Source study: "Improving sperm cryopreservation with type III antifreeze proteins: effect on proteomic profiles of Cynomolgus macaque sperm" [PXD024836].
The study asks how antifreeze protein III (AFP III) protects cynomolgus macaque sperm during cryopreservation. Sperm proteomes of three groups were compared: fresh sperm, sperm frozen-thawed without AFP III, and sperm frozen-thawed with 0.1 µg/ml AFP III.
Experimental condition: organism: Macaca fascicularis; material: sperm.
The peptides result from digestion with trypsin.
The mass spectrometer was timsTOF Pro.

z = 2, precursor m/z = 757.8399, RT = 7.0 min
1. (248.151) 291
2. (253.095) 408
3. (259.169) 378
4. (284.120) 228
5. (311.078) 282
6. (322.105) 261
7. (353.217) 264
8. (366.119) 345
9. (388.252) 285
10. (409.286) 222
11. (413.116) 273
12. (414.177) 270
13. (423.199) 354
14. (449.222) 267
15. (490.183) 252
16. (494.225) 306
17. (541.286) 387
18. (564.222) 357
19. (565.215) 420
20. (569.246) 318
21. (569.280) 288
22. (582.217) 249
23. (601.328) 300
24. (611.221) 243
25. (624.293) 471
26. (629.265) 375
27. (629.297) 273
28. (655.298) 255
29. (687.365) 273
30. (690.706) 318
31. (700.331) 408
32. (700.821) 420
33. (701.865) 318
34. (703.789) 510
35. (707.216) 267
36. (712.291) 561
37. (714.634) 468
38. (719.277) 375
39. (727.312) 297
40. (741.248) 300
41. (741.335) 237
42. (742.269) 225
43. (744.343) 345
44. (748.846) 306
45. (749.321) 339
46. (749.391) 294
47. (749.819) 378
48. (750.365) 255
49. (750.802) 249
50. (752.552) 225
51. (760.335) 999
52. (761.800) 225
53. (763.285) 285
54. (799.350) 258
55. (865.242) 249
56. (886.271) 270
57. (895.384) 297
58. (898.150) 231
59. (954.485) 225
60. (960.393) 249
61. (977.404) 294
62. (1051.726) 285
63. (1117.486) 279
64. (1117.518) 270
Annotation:
ion	m/z
y3+ +IQK	388.252
y11++	700.331
b2+ +DH	253.095
b3+ +C(cam)	413.116
b6+ +NVD	741.248
b9++ +EKE	564.222
precursor-H2O++	748.846
precursor-NH3++	749.321
precursor-NH3++ iso1	749.819
What it could be:
  DHC(cam)NVDEKEIQK (90%)
Formula: C61H99N19O24S; Explained intensity: 15%; Cleavages seen: 5 of 11; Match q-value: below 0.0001; Observed mass: 1513.665 Da; Order not fixed by the main ion series: N4-D6, E7-E9, I10-K12